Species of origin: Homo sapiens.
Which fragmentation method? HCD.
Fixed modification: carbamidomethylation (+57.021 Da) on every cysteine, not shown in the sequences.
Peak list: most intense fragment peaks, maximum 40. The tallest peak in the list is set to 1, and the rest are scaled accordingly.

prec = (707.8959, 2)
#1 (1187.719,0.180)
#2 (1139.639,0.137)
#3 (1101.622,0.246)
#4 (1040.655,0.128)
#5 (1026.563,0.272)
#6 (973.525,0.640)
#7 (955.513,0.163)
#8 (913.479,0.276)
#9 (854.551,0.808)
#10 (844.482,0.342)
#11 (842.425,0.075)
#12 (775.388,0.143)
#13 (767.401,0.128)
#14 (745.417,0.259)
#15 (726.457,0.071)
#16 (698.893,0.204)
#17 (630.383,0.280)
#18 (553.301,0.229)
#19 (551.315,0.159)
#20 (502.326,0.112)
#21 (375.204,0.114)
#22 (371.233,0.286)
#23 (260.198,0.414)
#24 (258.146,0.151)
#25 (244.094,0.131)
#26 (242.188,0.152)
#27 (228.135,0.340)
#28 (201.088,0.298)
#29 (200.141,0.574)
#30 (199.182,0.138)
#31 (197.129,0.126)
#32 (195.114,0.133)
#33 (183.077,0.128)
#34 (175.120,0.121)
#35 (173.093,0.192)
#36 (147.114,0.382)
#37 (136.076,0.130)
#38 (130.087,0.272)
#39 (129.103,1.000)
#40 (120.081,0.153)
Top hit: EALKEVDQIELK
ID confidence: 0.99
Could also be: none
Molecular formula: C62H107N15O22 | Mass error: +4.1 ppm | Explained intensity: 61% | Protein: Exocyst complex component 1 (EXOC1, Q9NV70) | Position in protein: 223-234
Ion assignments:
mz,ion
129.103,y(1)-H2O
973.525,y(8)
260.198,y(2)
147.114,y(1)
844.482,y(7)
201.088,b(2)
371.233,y(3)-H2O
630.383,y(5)
130.087,y(1)-NH3
745.417,y(6)
1101.622,y(9)
553.301,b(5)-H2O
698.893,precursor-H2O^2
173.093,a(2)
955.513,y(8)-H2O
551.315,y(9)^2
242.188,y(2)-H2O
258.146,internal-KE
244.094,internal-DQ
183.077,b(2)-H2O
767.401,b(7)-H2O
502.326,y(4)